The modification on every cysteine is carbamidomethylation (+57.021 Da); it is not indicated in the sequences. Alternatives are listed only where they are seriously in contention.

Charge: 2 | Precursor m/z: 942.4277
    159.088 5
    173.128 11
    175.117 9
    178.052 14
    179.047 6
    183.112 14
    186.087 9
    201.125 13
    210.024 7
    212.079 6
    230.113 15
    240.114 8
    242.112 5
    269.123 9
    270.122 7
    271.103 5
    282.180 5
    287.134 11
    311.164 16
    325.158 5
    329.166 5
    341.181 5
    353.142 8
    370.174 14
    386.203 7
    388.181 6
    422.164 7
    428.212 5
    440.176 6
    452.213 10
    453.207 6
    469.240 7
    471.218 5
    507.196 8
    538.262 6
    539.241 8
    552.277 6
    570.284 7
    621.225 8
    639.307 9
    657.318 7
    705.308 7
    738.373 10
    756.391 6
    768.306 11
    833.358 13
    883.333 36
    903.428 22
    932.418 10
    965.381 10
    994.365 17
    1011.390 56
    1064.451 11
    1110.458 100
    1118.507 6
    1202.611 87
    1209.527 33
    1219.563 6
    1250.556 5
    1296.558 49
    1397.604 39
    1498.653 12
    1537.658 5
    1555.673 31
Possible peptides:
#1 VTQGTTSVVQS[+27.9949]FNRGDC 90%
Formula: C76H122N24O30S; Theoretical neutral mass: 1882.8479 Da; Precursor error: -3.8 ppm; Explained intensity: 59%; Cleavages seen: 12 of 16; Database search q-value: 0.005; Neutral mass: 1882.841 Da
Marked peaks:
- y1, 179.047
- y4, 507.196
- y6, 768.306
- y7, 883.333
- y8, 1011.390
- y9, 1110.458
- y10, 1209.527
- y11, 1296.558
- y12, 1397.604
- y13, 1498.653
- y14, 1555.673
- b2, 201.125
- b4, 386.203
- y8-NH3, 994.365
- y14-H2O, 1537.658
- y15-H2O 2+, 833.358
- b2-H2O, 183.112
- b5-H2O, 469.240
- b6-H2O, 570.284
- b7-H2O, 657.318
- b8-H2O, 756.391
- a2, 173.128
- internal QG, 186.087
- internal TQ, 230.113
- internal TQG-H2O, 269.123
- internal TQG, 287.134
- internal TQGT, 388.181

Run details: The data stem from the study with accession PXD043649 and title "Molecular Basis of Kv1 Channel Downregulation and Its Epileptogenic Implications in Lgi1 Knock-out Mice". Material from Mus musculus was analysed. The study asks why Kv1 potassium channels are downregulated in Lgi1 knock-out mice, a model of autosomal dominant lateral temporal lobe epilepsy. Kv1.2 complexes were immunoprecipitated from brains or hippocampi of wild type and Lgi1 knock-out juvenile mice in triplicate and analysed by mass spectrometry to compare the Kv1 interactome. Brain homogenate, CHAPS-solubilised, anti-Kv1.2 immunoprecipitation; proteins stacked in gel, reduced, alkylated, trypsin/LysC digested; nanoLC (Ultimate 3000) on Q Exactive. Cleavage enzyme: trypsin. Measurements were performed with Q Exactive as the instrument.